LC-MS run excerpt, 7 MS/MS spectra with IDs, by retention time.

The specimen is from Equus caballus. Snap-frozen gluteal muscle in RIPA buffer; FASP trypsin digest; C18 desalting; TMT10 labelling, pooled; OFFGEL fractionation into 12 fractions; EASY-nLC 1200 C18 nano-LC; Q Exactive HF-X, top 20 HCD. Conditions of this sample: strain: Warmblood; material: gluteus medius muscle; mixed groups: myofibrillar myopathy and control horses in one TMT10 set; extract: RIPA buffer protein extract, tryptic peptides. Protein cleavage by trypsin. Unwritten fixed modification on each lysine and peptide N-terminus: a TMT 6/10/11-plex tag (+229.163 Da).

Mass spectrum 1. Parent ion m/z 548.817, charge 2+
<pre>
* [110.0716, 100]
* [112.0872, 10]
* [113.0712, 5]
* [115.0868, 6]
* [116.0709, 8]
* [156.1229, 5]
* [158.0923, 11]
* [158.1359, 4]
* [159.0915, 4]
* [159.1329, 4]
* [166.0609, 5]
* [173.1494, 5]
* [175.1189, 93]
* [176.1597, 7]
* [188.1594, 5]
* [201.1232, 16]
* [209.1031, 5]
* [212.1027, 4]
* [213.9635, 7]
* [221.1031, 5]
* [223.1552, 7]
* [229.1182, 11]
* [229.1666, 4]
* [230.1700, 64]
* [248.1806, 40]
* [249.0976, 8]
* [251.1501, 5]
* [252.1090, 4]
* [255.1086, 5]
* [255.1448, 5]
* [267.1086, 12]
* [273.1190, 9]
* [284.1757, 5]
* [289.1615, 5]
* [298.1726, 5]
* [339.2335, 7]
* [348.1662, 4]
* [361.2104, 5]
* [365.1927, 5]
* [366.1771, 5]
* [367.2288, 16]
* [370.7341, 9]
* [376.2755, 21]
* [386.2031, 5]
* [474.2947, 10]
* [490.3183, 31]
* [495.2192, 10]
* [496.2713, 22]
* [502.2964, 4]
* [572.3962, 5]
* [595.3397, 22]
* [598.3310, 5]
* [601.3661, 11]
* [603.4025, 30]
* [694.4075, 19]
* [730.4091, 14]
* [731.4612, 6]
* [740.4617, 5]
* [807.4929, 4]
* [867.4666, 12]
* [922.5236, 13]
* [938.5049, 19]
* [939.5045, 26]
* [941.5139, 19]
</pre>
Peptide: HEVVLDR, confident
Peaks accounted for:
imm. H 110.0716
imm. R-NH3 112.0872
y(1)-NH3 158.0923
y(1) 175.1189
int. EV-CO 201.1232
int. EV 229.1182
whole tag 230.1700
y(2)-NH3 273.1190
a(1) 339.2335
b(1) 367.2288
y(3)-NH3 386.2031
b(2) 496.2713
y(4) 502.2964
b(3) 595.3397
y(5) 601.3661
b(4) 694.4075
y(6) 730.4091
b(5) 807.4929
b(6) 922.5236

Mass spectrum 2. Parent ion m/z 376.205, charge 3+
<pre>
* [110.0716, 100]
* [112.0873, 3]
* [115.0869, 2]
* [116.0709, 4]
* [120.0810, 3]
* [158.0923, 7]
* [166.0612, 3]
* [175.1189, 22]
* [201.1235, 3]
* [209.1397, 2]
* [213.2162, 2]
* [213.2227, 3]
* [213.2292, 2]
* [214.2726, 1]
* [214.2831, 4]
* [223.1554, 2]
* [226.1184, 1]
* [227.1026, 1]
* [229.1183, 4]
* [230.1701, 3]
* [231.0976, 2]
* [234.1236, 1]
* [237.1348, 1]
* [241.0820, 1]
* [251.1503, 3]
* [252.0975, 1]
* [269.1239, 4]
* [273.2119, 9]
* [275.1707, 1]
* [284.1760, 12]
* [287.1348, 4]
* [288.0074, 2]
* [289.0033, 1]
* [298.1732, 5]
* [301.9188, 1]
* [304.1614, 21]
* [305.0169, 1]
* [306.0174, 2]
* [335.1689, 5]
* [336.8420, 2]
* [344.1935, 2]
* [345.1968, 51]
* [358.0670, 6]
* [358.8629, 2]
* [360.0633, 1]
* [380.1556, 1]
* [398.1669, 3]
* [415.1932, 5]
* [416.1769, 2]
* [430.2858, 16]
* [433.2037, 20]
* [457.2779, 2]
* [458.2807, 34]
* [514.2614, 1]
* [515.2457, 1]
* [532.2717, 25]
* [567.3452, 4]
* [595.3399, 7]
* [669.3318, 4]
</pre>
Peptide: DLHVEER, confident
Peaks accounted for:
imm. H 110.0716
imm. R-NH3 112.0873
y(1)-NH3 158.0923
y(1) 175.1189
int. VE-CO 201.1235
int. HV-CO 209.1397
int. LH-CO 223.1554
int. VE 229.1183
whole tag 230.1701
int. HV 237.1348
int. LH 251.1503
y(2)-NH3 287.1348
b(3)++ 298.1732
y(2) 304.1614
y(5)++ 335.1689
b(1) 345.1968
y(3)-H2O 415.1932
y(3)-NH3 416.1769
a(2) 430.2858
y(3) 433.2037
b(2) 458.2807
y(4)-H2O 514.2614
y(4)-NH3 515.2457
y(4) 532.2717
a(3) 567.3452
b(3) 595.3399
y(5) 669.3318

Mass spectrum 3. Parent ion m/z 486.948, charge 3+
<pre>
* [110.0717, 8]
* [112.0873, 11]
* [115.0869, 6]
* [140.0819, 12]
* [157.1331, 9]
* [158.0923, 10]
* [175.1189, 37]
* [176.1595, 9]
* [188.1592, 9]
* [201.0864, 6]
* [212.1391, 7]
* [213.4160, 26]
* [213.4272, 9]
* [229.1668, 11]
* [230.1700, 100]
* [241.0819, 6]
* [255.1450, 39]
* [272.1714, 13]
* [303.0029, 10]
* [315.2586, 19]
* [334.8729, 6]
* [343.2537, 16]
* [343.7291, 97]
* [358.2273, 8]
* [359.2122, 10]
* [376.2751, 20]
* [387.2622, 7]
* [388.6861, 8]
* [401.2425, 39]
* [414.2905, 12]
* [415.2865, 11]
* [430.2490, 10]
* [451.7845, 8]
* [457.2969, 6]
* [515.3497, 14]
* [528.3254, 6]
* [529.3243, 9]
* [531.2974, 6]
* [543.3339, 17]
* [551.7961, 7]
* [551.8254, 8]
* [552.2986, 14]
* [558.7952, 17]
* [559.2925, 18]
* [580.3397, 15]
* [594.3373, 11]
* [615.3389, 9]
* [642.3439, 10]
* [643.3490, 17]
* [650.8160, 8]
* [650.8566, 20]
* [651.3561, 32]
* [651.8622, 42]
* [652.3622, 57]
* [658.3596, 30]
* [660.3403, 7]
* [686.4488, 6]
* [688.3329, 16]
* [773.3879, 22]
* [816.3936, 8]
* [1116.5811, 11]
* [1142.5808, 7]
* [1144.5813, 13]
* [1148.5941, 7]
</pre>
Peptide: IAEDDGKPR, confident
Peaks accounted for:
imm. R-NH3 112.0873
y(1)-NH3 158.0923
y(1) 175.1189
whole tag 230.1700
y(2)-NH3 255.1450
y(2) 272.1714
a(1) 315.2586
b(1) 343.2537
y(4)++ 343.7291
y(5)++ 401.2425
b(2) 414.2905
b(3) 543.3339
y(8)++ 558.7952
y(8)++ M+1 559.2925
b(7)++ 594.3373
b(4) 658.3596
y(4) 686.4488
b(5) 773.3879
y(8) 1116.5811

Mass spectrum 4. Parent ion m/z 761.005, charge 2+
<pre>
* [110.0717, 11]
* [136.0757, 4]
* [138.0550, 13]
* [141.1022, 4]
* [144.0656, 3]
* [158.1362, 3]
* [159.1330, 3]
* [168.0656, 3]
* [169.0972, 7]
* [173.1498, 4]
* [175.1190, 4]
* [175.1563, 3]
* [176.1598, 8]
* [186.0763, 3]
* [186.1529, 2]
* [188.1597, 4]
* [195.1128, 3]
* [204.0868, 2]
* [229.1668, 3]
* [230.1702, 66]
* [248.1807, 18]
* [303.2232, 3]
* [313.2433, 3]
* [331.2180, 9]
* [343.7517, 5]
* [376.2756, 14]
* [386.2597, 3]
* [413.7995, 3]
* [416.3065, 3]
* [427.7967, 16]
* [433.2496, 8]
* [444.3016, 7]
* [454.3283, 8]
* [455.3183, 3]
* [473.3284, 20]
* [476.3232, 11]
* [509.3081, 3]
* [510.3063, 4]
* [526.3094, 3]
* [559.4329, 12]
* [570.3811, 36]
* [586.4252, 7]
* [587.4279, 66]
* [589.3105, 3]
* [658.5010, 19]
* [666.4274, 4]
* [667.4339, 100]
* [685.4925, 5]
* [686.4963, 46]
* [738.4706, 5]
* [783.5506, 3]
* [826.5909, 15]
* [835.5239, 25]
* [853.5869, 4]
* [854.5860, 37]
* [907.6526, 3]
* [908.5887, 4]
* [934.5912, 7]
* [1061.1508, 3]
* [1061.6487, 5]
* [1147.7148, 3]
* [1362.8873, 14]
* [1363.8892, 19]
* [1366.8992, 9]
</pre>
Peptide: KVPAPPPK, confident
Peaks accounted for:
int. PA-CO 141.1022
int. PA 169.0972
int. PP 195.1128
whole tag 230.1702
y(1) 376.2756
b(4)++ 427.7967
y(2)-H2O 455.3183
y(2) 473.3284
b(5)++ 476.3232
a(1) 559.4329
y(3) 570.3811
b(1) 587.4279
a(2) 658.5010
y(4) 667.4339
b(2) 686.4963
y(5) 738.4706
b(3) 783.5506
a(4) 826.5909
y(6) 835.5239
b(4) 854.5860
y(7) 934.5912

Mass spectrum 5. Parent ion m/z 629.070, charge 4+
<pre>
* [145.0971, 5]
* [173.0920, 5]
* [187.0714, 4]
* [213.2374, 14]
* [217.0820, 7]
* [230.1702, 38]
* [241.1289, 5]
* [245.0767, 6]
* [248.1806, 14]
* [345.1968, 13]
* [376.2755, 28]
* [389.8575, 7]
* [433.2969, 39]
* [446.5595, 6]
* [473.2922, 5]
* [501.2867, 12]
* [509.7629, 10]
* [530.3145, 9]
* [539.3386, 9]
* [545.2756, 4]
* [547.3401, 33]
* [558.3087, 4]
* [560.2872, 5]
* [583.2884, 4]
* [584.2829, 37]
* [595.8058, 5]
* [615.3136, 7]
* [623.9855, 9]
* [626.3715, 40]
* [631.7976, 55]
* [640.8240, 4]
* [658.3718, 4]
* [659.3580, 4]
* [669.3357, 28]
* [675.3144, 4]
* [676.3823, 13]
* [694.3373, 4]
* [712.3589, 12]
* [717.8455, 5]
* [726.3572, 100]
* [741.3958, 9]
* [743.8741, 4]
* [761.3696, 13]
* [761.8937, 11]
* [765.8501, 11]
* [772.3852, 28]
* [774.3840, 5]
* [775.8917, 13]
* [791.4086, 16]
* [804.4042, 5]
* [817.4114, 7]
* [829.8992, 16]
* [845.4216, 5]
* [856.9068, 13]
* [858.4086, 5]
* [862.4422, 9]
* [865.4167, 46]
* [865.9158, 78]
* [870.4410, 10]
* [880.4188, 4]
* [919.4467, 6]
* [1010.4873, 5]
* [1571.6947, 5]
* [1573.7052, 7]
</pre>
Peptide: DEERHVGDLGNVTADENGK, confident
Peaks accounted for:
int. TA-CO 145.0971
int. TA 173.0920
int. AD 187.0714
int. DE-CO 217.0820
whole tag 230.1702
int. DE 245.0767
b(1) 345.1968
y(1) 376.2755
b(8)+++ 389.8575
y(2) 433.2969
b(10)+++ 446.5595
y(3)-NH3 530.3145
y(3) 547.3401
b(8)++ 584.2829
b(9)++ 640.8240
y(4)-H2O 658.3718
y(4)-NH3 659.3580
b(10)++ 669.3357
y(4) 676.3823
b(11)-NH3++ 717.8455
b(11)++ 726.3572
y(5)-NH3 774.3840
b(12)++ 775.8917
y(5) 791.4086
b(13)-H2O++ 817.4114
y(6)-NH3 845.4216
y(6) 862.4422
b(15)++ 919.4467
Apparently also in the isolation window: DGVEMTREDSYK, charge 3, m/z 629.99; its peaks: b(3) 501.2867, y(2) 539.3386, y(3) 626.3715, y(4) 741.3958, b(5) 761.3696, y(5) 870.4410

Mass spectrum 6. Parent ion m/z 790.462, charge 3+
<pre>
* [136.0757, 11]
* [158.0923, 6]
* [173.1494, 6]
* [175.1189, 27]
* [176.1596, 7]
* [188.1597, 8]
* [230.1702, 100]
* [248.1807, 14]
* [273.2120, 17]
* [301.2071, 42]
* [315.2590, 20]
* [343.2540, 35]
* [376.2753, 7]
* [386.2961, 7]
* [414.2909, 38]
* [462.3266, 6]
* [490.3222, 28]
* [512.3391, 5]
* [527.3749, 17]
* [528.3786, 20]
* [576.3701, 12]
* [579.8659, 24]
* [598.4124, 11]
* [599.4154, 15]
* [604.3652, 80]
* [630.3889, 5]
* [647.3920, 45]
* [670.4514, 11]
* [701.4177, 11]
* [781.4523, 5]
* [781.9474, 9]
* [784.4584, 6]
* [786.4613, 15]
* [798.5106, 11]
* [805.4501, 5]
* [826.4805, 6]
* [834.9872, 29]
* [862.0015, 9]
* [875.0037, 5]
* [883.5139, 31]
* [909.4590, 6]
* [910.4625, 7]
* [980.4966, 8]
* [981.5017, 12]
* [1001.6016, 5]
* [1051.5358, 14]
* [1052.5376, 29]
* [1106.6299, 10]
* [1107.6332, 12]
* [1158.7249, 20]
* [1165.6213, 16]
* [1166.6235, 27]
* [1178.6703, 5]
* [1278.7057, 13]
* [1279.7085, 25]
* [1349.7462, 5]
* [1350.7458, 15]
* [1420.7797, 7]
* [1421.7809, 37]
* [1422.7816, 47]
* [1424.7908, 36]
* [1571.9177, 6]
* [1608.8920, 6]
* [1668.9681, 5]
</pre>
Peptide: LFNPPPTNTPGKPSSK, confident
Peaks accounted for:
whole tag 230.1702
a(1) 315.2590
b(1) 343.2540
y(1) 376.2753
a(2) 462.3266
b(2) 490.3222
int. PGK 512.3391
a(3) 576.3701
y(7)++ 579.8659
b(3) 604.3652
y(8)++ 630.3889
y(4) 647.3920
b(4) 701.4177
prec-H2O+++ 784.4584
y(11)++ 786.4613
y(12)-NH3++ 826.4805
y(12)++ 834.9872
b(12)++ 862.0015
y(13)-NH3++ 875.0037
y(13)++ 883.5139
y(7) 1158.7249
y(11) 1571.9177
y(12) 1668.9681

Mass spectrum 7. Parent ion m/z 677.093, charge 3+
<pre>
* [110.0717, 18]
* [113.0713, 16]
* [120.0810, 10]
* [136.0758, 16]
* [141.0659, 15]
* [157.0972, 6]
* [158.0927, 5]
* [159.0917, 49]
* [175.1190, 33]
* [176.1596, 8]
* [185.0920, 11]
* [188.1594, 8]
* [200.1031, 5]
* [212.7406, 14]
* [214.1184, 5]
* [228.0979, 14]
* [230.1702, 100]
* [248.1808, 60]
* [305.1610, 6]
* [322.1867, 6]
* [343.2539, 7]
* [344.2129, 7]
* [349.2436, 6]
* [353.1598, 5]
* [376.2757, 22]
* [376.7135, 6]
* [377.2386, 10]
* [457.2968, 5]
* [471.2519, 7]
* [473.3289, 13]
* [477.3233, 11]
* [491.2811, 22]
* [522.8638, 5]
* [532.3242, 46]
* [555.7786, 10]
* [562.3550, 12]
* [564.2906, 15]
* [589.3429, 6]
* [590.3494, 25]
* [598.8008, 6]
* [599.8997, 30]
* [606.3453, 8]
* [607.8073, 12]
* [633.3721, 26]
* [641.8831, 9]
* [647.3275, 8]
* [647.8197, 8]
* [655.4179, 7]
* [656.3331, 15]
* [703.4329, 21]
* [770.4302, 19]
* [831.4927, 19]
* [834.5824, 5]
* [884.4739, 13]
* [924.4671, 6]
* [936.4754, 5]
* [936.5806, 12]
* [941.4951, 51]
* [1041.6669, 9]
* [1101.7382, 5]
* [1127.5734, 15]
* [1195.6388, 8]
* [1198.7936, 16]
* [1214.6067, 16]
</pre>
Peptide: FNVIQPGPIKTK, confident
Peaks accounted for:
imm. F 120.0810
whole tag 230.1702
a(1) 349.2436
y(1) 376.2757
b(1) 377.2386
y(2) 477.3233
b(2) 491.2811
y(5)++ 522.8638
a(3) 562.3550
b(3) 590.3494
y(7)++ 599.8997
y(8)-NH3++ 655.4179
b(4) 703.4329
b(5) 831.4927
y(3) 834.5824
y(6) 1101.7382
y(7) 1198.7936